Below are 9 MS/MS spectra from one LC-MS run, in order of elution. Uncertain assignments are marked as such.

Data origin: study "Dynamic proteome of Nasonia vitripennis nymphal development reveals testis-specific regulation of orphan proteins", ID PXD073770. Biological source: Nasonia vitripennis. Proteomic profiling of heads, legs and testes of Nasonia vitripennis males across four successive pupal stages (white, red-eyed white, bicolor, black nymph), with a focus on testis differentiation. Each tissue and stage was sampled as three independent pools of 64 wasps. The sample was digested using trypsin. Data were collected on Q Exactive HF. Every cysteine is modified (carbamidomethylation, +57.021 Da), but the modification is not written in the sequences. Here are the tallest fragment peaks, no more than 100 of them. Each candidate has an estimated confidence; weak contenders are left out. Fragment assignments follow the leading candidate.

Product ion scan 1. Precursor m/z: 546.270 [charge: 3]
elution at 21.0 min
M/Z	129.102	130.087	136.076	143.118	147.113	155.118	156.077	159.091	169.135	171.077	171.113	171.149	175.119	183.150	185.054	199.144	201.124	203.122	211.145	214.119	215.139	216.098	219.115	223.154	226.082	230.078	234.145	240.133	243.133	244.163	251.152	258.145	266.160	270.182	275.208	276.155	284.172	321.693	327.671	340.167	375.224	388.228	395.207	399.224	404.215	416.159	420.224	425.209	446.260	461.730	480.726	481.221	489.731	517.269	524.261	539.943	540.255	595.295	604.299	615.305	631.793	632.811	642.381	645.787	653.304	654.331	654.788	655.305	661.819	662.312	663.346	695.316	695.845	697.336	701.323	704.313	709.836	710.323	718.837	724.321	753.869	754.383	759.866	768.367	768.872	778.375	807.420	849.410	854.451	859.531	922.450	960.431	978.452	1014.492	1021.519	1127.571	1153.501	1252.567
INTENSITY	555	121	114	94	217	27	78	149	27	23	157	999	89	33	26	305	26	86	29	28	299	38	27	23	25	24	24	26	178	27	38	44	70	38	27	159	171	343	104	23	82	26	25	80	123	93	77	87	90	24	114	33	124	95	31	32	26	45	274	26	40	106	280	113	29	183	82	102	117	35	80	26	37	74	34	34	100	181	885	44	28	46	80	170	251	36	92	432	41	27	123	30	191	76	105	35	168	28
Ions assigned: 147.113 y1; 284.172 y2; 807.420 y6; 404.215 y6++; 922.450 y7; 461.730 y7++; 1021.519 y8; 604.299 y9++; 661.819 y10++; 718.837 y11++; 768.367 y12++; 199.144 b2; 129.102 y1-H2O; 130.087 y1-NH3; 266.160 y2-H2O; 395.207 y6-H2O++; 595.295 y9-H2O++; 653.304 y10-NH3++; 709.836 y11-H2O++; 710.323 y11-NH3++; 759.866 y12-NH3++; 171.149 a2; 416.159 int NDW; 524.261 int ERTH; 159.091 imm W; 768.872 y12++ 13C
Best match: VVNDWVDERTHHK picked at isotope +2
Posterior probability: 0.90
Calculated monoisotopic mass: 1633.7961 Da; Explained intensity: 49%

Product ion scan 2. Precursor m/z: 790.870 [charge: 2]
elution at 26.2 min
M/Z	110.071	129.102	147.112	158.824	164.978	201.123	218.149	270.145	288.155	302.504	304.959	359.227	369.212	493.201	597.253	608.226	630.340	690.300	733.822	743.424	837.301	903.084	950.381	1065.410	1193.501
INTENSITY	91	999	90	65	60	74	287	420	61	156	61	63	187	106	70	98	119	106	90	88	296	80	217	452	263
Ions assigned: 147.112 y1; 218.149 y2; 493.201 y4; 608.226 y5; 837.301 y8; 950.381 y9; 1065.410 y10; 1193.501 y11; 597.253 y11++; 690.300 y13++; 733.822 y14++; 201.123 b2; 288.155 b3; 630.340 b6; 743.424 b7; 129.102 y1-H2O; 270.145 b3-H2O; 369.212 b4-H2O
Best match: ISSVKDLGGDDCDAK picked at isotope +1
Posterior probability: 0.99
Calculated monoisotopic mass: 1578.7196 Da; Explained intensity: 87%; Organism: Nasonia vitripennis

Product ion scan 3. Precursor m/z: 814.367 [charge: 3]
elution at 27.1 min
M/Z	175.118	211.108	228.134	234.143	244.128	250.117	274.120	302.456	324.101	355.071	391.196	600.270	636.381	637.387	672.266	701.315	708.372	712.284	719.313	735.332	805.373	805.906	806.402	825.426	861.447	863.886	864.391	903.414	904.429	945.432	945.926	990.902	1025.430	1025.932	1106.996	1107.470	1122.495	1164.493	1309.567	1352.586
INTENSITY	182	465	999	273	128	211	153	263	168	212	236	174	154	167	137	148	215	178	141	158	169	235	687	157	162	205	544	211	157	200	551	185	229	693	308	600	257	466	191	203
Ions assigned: 234.143 y2; 600.270 y5; 701.315 y6; 903.414 y8; 1309.567 y11; 863.886 y15++; 945.432 y16++; 1025.430 y17++; 1106.996 y18++; 228.134 b2; 391.196 b3; 211.108 b2-NH3; 864.391 y15++ 13C; 945.926 y16++ 13C; 1025.932 y17++ 13C
Best match: INYCYSTTKDYQTTTHNDSK picked at isotope +1
Posterior probability: 0.75
Not ruled out: INYCYSTTKDYQ[Deamidated]TTTHNDSK - 0.15
Organism: Nasonia vitripennis

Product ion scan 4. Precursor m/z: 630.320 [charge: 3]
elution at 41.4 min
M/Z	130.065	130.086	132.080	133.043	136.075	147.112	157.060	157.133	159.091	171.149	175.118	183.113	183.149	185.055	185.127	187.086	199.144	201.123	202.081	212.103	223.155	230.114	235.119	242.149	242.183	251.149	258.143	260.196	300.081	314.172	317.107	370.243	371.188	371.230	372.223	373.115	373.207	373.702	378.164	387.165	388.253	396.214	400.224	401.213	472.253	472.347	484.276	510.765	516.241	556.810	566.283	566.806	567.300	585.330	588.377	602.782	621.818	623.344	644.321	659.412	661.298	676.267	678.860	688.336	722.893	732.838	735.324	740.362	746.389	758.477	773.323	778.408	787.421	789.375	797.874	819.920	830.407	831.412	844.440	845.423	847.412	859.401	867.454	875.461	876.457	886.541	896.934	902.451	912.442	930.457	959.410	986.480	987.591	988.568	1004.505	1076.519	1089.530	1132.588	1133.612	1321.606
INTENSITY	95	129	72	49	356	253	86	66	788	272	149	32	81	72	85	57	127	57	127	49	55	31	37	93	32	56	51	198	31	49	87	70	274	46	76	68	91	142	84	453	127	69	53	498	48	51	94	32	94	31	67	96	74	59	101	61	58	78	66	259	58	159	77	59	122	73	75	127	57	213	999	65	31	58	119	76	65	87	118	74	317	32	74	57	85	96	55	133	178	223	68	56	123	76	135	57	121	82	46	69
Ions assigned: 147.112 y1; 260.196 y2; 472.347 y4; 875.461 y7; 1004.505 y8; 1132.588 y9; 566.806 y9++; 623.344 y10++; 722.893 y12++; 844.440 y14++; 202.081 b2; 317.107 b3; 130.086 y1-NH3; 242.183 y2-H2O; 678.860 y11-NH3++; 778.408 y13-NH3++; 185.055 b2-NH3; 300.081 b3-NH3; 133.043 imm C(cam)
Best match: SNN[Deamidated]QAQIKECQDVLLK
Posterior probability: 0.90
Calculated monoisotopic mass: 1887.9360 Da; Explained intensity: 16%; Organism: Nasonia vitripennis

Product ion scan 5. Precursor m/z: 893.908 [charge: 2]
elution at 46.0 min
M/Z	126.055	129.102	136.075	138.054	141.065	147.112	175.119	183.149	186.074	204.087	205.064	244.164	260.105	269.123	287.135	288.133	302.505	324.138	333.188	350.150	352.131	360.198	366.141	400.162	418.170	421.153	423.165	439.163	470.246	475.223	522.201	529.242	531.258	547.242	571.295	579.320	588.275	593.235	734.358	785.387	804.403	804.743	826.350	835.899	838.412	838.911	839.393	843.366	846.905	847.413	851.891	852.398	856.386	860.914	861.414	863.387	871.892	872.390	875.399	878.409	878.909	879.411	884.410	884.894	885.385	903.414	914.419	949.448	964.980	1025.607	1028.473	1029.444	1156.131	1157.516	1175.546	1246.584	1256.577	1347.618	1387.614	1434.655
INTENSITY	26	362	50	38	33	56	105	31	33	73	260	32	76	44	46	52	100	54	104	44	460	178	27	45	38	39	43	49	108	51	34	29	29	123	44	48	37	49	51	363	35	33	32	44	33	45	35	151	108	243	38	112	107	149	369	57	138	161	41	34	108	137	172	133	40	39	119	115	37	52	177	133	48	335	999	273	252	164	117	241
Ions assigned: 147.112 y1; 333.188 y2; 470.246 y3; 571.295 y4; 734.358 y5; 949.448 y7; 475.223 y7++; 1175.546 y9; 588.275 y9++; 1246.584 y10; 1347.618 y11; 1434.655 y12; 205.064 b2; 352.131 b3; 439.163 b4; 129.102 y1-H2O; 1157.516 y9-H2O; 141.065 b2-CH4SO; 288.133 b3-CH4SO; 421.153 b4-H2O; 522.201 b5-H2O; 593.235 b6-H2O; 324.138 a3; 884.894 parent-NH3++; 136.075 imm Y
Best match: M[Oxidation]GFSTAPESQYTHWK picked at isotope +1
Posterior probability: 0.90
Calculated monoisotopic mass: 1784.7828 Da; Explained intensity: 46%

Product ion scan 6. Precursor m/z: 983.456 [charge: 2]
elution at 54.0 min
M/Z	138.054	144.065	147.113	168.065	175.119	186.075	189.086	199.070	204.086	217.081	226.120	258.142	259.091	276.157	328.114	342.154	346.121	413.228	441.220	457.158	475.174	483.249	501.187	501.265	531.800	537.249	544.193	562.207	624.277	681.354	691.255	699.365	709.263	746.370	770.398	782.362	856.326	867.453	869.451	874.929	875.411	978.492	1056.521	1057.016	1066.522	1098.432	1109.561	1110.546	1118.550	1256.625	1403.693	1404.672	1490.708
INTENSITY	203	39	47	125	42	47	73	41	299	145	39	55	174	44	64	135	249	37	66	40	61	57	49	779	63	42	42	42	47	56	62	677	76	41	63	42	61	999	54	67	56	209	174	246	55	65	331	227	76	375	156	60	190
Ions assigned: 147.113 y1; 276.157 y2; 501.265 y4; 699.365 y6; 770.398 y7; 867.453 y8; 1109.561 y10; 1256.625 y11; 1403.693 y12; 1490.708 y13; 217.081 b2; 346.121 b3; 475.174 b4; 562.207 b5; 709.263 b6; 856.326 b7; 1098.432 b9; 258.142 y2-H2O; 483.249 y4-H2O; 681.354 y6-H2O; 978.492 y9-NH3; 199.070 b2-H2O; 328.114 b3-H2O; 457.158 b4-H2O; 544.193 b5-H2O; 691.255 b6-H2O; 189.086 a2; 259.091 int EE
Best match: SEEESFFNQPAPTPQEK picked at isotope +1
Posterior probability: 0.99
Calculated monoisotopic mass: 1963.8800 Da; Explained intensity: 69%; Organism: Nasonia vitripennis

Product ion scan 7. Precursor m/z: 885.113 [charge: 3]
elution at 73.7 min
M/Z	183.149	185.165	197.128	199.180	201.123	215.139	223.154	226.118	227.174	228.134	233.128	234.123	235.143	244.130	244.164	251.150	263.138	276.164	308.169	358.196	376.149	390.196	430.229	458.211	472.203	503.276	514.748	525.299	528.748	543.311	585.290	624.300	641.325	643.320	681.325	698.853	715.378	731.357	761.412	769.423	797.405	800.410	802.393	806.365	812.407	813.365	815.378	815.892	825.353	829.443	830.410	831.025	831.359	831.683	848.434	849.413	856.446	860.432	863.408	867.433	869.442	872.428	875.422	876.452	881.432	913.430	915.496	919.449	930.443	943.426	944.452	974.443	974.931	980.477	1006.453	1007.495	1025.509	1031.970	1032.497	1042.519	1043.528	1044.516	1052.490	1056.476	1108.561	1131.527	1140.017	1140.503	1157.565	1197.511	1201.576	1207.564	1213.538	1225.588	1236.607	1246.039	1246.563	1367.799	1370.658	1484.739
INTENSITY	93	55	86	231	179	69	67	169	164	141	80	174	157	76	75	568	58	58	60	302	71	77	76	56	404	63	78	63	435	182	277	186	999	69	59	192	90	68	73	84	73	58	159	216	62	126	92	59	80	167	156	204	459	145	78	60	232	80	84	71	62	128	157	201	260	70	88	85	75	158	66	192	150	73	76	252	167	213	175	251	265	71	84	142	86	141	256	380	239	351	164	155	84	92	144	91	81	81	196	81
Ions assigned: 641.325 y6; 769.423 y7; 856.446 y8; 1042.519 y9; 1157.565 y10; 1370.658 y12; 1201.576 y21++; 251.150 b2; 308.169 b3; 472.203 b8++; 1056.476 b9; 528.748 b9++; 585.290 b10++; 698.853 b12++; 624.300 y6-NH3; 1025.509 y9-NH3; 915.496 y16-NH3++; 223.154 a2; 1043.528 y9 13C
Best match: LHGYGYDHLILNVDWSKPPVQSN picked at isotope +1
Posterior probability: 0.99
Calculated monoisotopic mass: 2651.3132 Da; Explained intensity: 33%; Organism: Nasonia vitripennis

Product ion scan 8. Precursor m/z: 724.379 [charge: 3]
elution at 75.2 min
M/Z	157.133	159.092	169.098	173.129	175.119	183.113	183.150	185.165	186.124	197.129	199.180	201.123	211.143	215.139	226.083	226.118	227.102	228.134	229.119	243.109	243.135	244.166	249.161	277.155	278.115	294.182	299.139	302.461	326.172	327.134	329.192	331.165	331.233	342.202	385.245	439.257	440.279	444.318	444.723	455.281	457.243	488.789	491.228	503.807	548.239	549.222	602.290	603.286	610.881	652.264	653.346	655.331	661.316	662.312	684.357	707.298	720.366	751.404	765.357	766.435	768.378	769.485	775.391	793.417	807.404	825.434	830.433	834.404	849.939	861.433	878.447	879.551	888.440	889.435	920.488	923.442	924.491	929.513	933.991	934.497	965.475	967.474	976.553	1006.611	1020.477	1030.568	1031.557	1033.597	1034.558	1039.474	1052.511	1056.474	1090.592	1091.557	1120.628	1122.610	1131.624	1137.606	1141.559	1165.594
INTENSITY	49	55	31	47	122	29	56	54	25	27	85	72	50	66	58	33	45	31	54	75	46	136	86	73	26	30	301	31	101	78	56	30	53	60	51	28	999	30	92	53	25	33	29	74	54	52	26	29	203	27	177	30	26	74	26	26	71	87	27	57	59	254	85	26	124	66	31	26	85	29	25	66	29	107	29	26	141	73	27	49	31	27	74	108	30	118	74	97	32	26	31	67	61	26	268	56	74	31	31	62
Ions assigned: 331.233 y3; 444.318 y4; 769.485 y7; 385.245 y7++; 929.513 y8; 1030.568 y9; 1131.624 y10; 201.123 y2-NH3; 793.417 y14-NH3++; 548.239 b5-H2O; 549.222 b5-NH3; 661.316 b6-H2O; 662.312 b6-NH3; 331.165 b6-H2O++; 775.391 b7-NH3; 888.440 b8-H2O; 889.435 b8-NH3; 444.723 b8-H2O++; 1020.477 b9-NH3; 967.474 b17-NH3++; 159.092 imm W
Best match: QWGGHLINMTTCPEVILAK picked at isotope +3
Posterior probability: 0.90
Calculated monoisotopic mass: 2167.0918 Da; Explained intensity: 19%; Organism: Nasonia vitripennis

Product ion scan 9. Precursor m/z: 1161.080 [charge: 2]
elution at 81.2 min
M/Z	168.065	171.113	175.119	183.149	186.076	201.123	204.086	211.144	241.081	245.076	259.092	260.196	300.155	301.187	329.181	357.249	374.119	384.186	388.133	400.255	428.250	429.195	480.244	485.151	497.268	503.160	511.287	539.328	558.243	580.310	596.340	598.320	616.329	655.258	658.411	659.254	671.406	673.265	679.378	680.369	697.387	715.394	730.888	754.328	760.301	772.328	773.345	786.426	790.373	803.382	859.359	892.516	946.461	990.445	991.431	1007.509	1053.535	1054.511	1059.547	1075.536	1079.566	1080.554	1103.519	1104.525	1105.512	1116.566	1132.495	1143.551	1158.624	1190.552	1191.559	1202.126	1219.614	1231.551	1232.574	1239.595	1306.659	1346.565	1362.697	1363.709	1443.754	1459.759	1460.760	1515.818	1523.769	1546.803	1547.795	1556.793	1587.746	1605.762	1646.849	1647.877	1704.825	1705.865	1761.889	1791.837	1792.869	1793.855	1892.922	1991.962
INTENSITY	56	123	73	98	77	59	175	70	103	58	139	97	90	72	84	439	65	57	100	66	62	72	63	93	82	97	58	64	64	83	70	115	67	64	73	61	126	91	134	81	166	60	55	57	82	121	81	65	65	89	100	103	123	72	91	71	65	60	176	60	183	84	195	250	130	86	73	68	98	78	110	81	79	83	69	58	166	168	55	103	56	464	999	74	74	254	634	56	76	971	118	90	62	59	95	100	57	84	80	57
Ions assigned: 260.196 y2; 658.411 y6; 892.516 y8; 1219.614 y11; 1306.659 y12; 1605.762 y15; 803.382 y15++; 1704.825 y16; 1791.837 y17; 1892.922 y18; 1991.962 y19; 329.181 b4; 428.250 b5; 616.329 b7; 715.394 b8; 1587.746 y15-H2O; 511.287 b6-H2O; 598.320 b7-H2O; 697.387 b8-H2O; 301.187 a4; 400.255 a5
Best match: GTGIVTSVPSDSPDDYAALVDLK picked at isotope +1
Posterior probability: 0.90
Calculated monoisotopic mass: 2319.1482 Da; Explained intensity: 22%; Organism: Nasonia vitripennis